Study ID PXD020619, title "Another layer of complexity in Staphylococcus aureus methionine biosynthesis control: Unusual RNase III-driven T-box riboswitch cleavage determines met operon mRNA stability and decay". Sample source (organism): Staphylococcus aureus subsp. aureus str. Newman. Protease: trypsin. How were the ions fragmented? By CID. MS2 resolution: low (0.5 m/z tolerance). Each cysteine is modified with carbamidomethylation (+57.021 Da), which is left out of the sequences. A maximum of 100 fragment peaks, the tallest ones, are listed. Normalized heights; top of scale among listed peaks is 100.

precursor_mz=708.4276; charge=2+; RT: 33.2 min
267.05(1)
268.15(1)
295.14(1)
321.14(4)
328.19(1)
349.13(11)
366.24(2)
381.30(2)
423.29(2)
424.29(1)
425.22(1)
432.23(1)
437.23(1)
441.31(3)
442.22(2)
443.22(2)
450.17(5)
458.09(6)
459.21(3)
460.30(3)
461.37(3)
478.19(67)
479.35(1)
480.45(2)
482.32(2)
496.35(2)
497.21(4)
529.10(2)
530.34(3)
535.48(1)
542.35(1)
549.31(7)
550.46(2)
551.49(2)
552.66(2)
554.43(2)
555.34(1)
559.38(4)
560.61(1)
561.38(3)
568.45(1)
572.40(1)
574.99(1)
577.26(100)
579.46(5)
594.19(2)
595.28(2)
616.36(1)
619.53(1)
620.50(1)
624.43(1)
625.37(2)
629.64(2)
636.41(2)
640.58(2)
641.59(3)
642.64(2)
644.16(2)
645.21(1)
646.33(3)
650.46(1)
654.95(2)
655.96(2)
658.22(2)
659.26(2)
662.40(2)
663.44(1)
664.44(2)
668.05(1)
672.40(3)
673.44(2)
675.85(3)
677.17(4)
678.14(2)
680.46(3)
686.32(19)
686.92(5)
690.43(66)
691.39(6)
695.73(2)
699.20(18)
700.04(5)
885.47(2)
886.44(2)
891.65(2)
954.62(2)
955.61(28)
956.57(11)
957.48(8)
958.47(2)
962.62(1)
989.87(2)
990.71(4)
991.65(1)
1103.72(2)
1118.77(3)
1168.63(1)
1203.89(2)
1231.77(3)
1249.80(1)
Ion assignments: 478.19 -> y8^2 | 530.34 -> a5 | 561.38 -> y9^2 | 699.20 -> precursor-H2O^2 | 891.65 -> b8 | 955.61 -> y8 | 956.57 -> y8+i | 990.71 -> b9 | 991.65 -> b9+i | 1118.77 -> b10 | 1231.77 -> b11
Possible peptides:
#1 TGK[Label:13C(6)15N(2)]R[Label:13C(6)15N(4)]PYAVVQLR[Label:13C(6)15N(4)] - near certain, 99%
Matched intensity: 27%
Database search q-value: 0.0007
Precursor neutral mass: 1414.841 Da
Stretches of unproven order: T1-K3, P5-V8